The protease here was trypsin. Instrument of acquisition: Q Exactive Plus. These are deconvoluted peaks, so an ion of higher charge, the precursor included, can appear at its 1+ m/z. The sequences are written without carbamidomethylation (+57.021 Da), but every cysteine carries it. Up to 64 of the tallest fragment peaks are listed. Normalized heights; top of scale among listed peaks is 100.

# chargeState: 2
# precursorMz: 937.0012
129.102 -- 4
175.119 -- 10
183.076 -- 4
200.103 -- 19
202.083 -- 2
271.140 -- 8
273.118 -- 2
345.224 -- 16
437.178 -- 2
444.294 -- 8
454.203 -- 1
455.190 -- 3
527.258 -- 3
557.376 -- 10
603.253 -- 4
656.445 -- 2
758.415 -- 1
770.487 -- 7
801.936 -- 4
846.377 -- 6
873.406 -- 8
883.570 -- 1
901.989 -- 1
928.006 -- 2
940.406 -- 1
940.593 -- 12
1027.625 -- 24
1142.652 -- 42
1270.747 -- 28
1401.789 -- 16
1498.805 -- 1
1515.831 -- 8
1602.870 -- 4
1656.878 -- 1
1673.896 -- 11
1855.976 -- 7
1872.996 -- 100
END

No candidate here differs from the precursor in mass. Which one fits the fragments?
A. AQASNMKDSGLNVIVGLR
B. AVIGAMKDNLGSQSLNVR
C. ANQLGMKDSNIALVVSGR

Option A: AQASNMKDSGLNVIVGLR. How many b and y ions match? 21 for A, 1 for B and 1 for C.

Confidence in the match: firm, 99%
Fragment annotation: y1 at 175.12, b2-17 at 183.08, b2 at 200.10, int SN at 202.08, b3 at 271.14, int ASN at 273.12, y3 at 345.22, y4 at 444.29, b5-18 at 454.20, b5-17 at 455.19, y5 at 557.38, b6 at 603.25, y6 at 656.45, y14^2 at 758.42, y7 at 770.49, y15^2 at 801.94, b8 at 846.38, y8 at 883.57, y9 at 940.59, y10 at 1027.63, y11 at 1142.65, y12 at 1270.75, y13 at 1401.79, y14-17 at 1498.81, y14 at 1515.83, y15 at 1602.87, y16-17 at 1656.88, y16 at 1673.90, p at 1873.00